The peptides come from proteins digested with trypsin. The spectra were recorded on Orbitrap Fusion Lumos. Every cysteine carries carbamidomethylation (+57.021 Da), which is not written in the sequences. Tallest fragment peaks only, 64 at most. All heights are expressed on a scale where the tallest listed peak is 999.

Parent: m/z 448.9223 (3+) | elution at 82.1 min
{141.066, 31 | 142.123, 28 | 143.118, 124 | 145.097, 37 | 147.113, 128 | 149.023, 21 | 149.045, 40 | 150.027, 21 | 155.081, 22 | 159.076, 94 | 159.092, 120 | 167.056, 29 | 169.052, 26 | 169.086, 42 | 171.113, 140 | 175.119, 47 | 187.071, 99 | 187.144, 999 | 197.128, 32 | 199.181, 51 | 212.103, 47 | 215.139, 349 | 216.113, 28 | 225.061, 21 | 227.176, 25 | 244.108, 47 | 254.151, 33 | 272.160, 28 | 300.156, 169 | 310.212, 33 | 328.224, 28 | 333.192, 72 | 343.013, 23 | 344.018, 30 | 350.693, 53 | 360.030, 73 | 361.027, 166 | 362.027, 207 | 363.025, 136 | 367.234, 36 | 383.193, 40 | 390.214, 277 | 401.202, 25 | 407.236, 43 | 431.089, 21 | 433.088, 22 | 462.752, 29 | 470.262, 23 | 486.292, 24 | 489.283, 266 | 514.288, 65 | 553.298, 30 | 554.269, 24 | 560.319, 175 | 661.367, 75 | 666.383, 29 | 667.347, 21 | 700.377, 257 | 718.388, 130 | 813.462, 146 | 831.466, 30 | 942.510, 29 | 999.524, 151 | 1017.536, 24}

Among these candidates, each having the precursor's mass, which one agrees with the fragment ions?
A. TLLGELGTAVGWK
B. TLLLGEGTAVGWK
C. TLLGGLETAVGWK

The answer is A.

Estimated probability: 99%
Ions assigned:
147.113	y1
333.192	y2
390.214	y3
489.283	y4
560.319	y5
661.367	y6
718.388	y7
831.466	y8
1017.536	y10
215.139	b2
328.224	b3
514.288	b5
700.377	y7-H2O
350.693	y7-H2O++
813.462	y8-H2O
407.236	y8-H2O++
942.510	y9-H2O
999.524	y10-H2O
197.128	b2-H2O
310.212	b3-H2O
367.234	b4-H2O
666.383	b7-H2O
187.144	a2
486.292	a5
141.066	int. GT-H2O
143.118	int. LG-CO
159.076	int. GT
171.113	int. LG
187.071	int. GE
199.181	int. LL-CO
216.113	int. GW-CO
227.176	int. LL
244.108	int. GW
254.151	int. LGT-H2O
272.160	int. LGT
300.156	int. LGE
401.202	int. ELGT
159.092	immonium W